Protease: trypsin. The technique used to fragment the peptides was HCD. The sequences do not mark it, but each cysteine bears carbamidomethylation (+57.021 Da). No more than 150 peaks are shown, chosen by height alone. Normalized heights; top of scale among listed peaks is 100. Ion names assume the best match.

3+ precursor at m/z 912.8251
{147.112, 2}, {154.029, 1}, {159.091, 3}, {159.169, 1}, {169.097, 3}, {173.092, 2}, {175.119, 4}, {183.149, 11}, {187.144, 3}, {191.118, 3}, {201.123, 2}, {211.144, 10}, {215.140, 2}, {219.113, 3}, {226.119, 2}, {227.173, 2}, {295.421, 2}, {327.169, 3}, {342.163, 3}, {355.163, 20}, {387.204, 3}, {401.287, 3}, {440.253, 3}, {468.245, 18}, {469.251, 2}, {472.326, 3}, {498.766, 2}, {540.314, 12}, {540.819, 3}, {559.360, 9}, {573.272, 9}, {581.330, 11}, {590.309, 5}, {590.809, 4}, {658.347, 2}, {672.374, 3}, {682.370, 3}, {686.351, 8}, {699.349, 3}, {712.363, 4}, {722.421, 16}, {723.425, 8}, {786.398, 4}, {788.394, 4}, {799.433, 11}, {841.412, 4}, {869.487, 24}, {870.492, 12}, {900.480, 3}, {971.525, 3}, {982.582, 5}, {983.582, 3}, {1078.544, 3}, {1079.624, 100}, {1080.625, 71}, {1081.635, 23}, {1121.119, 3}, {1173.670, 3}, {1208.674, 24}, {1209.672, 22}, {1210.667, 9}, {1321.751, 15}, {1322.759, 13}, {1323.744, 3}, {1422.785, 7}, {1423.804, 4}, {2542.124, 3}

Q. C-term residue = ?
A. It is arginine (R).

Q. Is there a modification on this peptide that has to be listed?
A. None.

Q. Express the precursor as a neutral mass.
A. (m/z − 1.00728) × 3 = 2735.453 Da.

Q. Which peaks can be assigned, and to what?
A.
175.119,y1 +R
401.287,y3 +LI
472.326,y4 +A
559.360,y5 +S
722.421,y6 +Y
869.487,y7 +F
982.582,y8 +L
1079.624,y9 +P
540.314,y9²⁺
1208.674,y10 +E
1321.751,y11 +L
1422.785,y12 +T
219.113,b2 +FA
387.204,b4 +PA
573.272,b6 +GE
686.351,b7 +I
799.433,b8 +I
900.480,b9 +T
971.525,b10 +A
191.118,a2
169.097,int(AP)
173.092,int(TA)
183.149,int(PL-CO)
187.144,int(IT-CO)
211.144,int(PL)
215.140,int(IT)
226.119,int(PAG)
227.173,int(II)
355.163,int(PAGE)
468.245,int(PAGEI)
581.330,int(PAGEII)
469.251,int(PAGEI) 13C
540.819,y9²⁺ 13C
723.425,y6 13C
870.492,y7 13C
983.582,y8 13C
1080.625,y9 13C
1081.635,y9 13C2
1209.672,y10 13C
1210.667,y10 13C2
1322.759,y11 13C

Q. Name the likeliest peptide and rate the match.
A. FAPAGEIITAGQGTTLEPLFYSALIR
P(correct): 99%

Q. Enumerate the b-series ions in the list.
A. b2, b4, b6, b7, b8, b9 and b10.

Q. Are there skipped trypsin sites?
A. Zero.

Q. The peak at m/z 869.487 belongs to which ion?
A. The peak at m/z 869.487 is y7: the last 7 residues (FYSALIR), charge 1+.